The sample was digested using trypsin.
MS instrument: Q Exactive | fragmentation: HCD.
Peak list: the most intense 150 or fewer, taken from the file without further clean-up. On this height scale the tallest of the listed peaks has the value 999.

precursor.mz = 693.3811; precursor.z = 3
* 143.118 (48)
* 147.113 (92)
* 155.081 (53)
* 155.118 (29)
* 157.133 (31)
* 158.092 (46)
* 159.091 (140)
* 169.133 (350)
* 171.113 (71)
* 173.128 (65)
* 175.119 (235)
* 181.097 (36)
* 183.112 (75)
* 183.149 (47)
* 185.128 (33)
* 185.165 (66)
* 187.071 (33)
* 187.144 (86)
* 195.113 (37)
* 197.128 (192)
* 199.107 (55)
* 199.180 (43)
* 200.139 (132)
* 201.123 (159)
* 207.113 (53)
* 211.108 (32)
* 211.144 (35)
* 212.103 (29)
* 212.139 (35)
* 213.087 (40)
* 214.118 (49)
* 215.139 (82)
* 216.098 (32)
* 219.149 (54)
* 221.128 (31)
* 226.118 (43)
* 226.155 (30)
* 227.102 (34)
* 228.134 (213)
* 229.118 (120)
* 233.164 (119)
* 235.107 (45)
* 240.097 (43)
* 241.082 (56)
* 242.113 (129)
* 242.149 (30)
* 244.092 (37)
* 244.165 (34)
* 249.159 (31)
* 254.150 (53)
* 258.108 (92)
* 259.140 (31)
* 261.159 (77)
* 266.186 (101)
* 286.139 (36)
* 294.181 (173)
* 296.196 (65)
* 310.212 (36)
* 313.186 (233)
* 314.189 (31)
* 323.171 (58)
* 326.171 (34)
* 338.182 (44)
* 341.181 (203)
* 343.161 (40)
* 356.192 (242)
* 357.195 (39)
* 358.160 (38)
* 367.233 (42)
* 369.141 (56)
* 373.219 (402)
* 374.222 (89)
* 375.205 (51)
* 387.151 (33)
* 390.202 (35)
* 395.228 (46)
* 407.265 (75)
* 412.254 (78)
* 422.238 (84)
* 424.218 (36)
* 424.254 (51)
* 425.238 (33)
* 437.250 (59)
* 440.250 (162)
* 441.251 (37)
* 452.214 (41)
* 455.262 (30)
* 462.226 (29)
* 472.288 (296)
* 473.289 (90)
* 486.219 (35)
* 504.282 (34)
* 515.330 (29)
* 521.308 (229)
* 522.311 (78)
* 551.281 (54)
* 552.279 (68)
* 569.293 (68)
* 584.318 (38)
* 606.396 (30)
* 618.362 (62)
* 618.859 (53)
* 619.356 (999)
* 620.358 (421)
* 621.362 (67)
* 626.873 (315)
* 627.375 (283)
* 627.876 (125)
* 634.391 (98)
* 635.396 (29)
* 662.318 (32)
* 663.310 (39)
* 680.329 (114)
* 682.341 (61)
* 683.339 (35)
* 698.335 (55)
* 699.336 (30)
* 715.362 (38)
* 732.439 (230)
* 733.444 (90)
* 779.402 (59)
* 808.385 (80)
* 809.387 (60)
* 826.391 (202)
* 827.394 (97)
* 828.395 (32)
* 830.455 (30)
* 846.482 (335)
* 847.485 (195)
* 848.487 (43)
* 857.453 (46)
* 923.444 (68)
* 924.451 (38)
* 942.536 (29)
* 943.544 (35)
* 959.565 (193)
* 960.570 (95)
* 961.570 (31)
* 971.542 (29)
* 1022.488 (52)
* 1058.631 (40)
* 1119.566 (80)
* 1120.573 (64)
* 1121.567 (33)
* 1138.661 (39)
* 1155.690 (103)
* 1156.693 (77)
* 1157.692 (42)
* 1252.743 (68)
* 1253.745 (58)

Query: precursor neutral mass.
Multiplying (m/z − 1.00728) by 3 gives a neutral mass of 2077.121 Da.

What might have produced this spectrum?
* SGPVVEEQPPVLNIFVPTR	99%

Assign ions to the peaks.
GP internal = 155.081 | y1-NH3 = 158.092 | PV-CO internal = 169.133 | PT-CO internal = 171.113 | y1 = 175.119 | PT-H2O internal = 181.097 | PP internal = 195.113 | PV internal = 197.128 | PT internal = 199.107 | VE-CO internal = 201.123 | VE-H2O internal = 211.108 | a3 = 214.118 | QP internal = 226.118 | y4-NH3^2 = 228.134 | VE internal = 229.118 | IF-CO internal = 233.164 | EQ-H2O internal = 240.097 | b3 = 242.113 | GPV internal = 254.150 | EQ internal = 258.108 | y2-NH3 = 259.140 | IF internal = 261.159 | PPV internal = 294.181 | PVV internal = 296.196 | PVL internal = 310.212 | a4 = 313.186 | a4+i = 314.189 | b4-H2O = 323.171 | b4 = 341.181 | y3-NH3 = 356.192 | y3-NH3+i = 357.195 | VEE internal = 358.160 | EEQ-H2O internal = 369.141 | y3 = 373.219 | y3+i = 374.222 | NIF internal = 375.205 | EEQ internal = 387.151 | PPVL internal = 407.265 | a5 = 412.254 | b5-H2O = 422.238 | PVLN internal = 424.254 | PVVE internal = 425.238 | b5 = 440.250 | b5+i = 441.251 | EQPP internal = 452.214 | y4-NH3 = 455.262 | y4 = 472.288 | y4+i = 473.289 | VEEQ internal = 486.219 | y9-NH3^2 = 521.308 | b6-H2O = 551.281 | b6 = 569.293 | y11-NH3^2 = 618.362 | y11-NH3^2+i = 618.859 | y5 = 619.356 | y5+i = 620.358 | y5+2i = 621.362 | y11^2 = 626.873 | y11^2+i = 627.375 | y11^2+2i = 627.876 | PPVLNI internal = 634.391 | PPVLNI internal+i = 635.396 | b7-H2O = 680.329 | PVVEEQ internal = 682.341 | PVVEEQ internal+i = 683.339 | b7 = 698.335 | b7+i = 699.336 | y6 = 732.439 | y6+i = 733.444 | b8-H2O = 808.385 | b8-H2O+i = 809.387 | b8 = 826.391 | b8+i = 827.394 | b8+2i = 828.395 | y7 = 846.482 | y7+i = 847.485 | y7+2i = 848.487 | b9 = 923.444 | b9+i = 924.451 | y8-NH3 = 942.536 | y8 = 959.565 | y8+i = 960.570 | y8+2i = 961.570 | y9 = 1058.631 | b11 = 1119.566 | b11+i = 1120.573 | b11+2i = 1121.567 | y10-NH3 = 1138.661 | y10 = 1155.690 | y10+i = 1156.693 | y10+2i = 1157.692 | y11 = 1252.743 | y11+i = 1253.745

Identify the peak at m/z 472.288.
The m/z 472.288 peak is y4, meaning the last 4 residues (VPTR), charge 1+.